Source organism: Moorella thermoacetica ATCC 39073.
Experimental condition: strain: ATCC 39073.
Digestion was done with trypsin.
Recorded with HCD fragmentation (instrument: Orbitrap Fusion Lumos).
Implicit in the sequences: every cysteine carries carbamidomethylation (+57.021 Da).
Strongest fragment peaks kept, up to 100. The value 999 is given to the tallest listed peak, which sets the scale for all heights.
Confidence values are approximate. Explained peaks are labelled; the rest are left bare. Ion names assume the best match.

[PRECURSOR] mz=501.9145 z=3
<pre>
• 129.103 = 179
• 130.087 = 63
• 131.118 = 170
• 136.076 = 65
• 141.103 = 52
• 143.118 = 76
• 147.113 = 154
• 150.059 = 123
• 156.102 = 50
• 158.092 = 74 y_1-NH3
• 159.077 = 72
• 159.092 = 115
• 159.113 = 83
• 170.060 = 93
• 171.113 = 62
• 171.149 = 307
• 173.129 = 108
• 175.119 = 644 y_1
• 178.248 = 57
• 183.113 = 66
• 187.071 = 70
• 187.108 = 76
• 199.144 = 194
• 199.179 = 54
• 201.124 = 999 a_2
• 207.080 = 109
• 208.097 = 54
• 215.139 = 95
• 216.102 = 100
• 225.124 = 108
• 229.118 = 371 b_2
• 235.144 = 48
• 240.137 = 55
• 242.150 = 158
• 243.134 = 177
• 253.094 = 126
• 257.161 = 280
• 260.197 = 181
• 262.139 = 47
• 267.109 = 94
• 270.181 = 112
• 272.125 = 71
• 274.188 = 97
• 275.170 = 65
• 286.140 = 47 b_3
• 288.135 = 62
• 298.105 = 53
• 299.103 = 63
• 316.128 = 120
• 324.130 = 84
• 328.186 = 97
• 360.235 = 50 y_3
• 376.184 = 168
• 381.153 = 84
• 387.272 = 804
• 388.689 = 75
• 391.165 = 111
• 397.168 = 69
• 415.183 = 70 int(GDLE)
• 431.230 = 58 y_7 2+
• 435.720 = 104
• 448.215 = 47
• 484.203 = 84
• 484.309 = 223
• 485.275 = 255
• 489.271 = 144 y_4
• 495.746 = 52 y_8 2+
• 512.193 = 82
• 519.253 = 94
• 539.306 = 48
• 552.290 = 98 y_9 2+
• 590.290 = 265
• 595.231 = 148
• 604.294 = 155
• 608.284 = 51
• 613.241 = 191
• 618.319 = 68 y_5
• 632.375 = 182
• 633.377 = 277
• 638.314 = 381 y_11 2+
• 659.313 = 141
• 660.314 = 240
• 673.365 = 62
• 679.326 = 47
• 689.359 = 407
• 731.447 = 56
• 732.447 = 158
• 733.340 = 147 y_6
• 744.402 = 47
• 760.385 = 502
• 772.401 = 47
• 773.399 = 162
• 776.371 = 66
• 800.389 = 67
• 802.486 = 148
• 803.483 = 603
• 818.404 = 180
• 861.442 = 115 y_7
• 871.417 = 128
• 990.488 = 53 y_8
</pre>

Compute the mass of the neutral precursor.
Computed: 1502.722 Da. Method: (m/z − 1.00728) × 3.

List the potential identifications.
DIGDLEKDEEGKR
How sure: 99%

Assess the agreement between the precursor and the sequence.
The computed m/z is 501.9144; the error is therefore +0.3 ppm.

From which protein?
NADPH-dependent FMN reductase (Moth_1770, Q2RHL8), residues 161 to 173.

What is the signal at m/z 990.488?
m/z 990.488, ion y_8, the last 8 residues (EKDEEGKR), charge 1+.

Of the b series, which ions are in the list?
b2 and b3.